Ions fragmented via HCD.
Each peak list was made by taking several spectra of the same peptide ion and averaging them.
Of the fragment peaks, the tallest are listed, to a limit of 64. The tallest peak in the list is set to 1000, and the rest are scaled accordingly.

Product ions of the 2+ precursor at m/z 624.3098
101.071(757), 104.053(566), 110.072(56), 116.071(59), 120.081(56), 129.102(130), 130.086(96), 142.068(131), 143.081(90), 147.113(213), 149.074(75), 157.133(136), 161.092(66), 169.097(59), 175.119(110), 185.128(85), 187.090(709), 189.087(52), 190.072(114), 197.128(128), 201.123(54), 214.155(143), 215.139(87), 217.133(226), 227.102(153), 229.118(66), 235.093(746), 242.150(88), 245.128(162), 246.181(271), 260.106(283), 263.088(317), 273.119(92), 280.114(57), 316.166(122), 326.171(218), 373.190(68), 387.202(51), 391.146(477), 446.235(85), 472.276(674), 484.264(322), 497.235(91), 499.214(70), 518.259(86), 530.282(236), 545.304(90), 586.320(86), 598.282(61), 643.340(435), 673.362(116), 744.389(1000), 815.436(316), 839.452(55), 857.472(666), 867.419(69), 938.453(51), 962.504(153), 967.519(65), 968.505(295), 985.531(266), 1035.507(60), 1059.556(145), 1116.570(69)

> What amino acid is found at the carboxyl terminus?
It is lysine (K).

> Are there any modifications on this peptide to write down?
No, none.

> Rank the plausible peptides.
MMQLTGNPEVK
Match probability: 99%

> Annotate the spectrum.
y7 at 744.39; imm. Q at 101.07; a2 at 235.09; y4 at 472.28; y8 at 857.47; imm. M at 104.05; b3 at 391.15; y6 at 643.34; y9-18(2+) at 484.26; b2 at 263.09; y9-17 at 968.51; internal MQ at 260.11; y2 at 246.18; y9 at 985.53; internal PEV at 326.17; y1 at 147.11; internal PE at 227.10; internal QL-28 at 214.16; y1-18 at 129.10; internal LT-18 at 197.13; y1-17 at 130.09; internal TGN at 273.12; internal QL at 242.15; internal LT at 215.14; y5 at 586.32; y10 at 1116.57; internal MQL at 373.19; internal EV at 229.12; y9-18 at 967.52; internal EV-28 at 201.12

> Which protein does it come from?
Ornithine carbamoyltransferase subunit I (argI, P04391), residues 260 to 270.

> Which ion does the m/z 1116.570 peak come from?
m/z 1116.570 = y10; the last 10 residues (MQLTGNPEVK), charge 1+.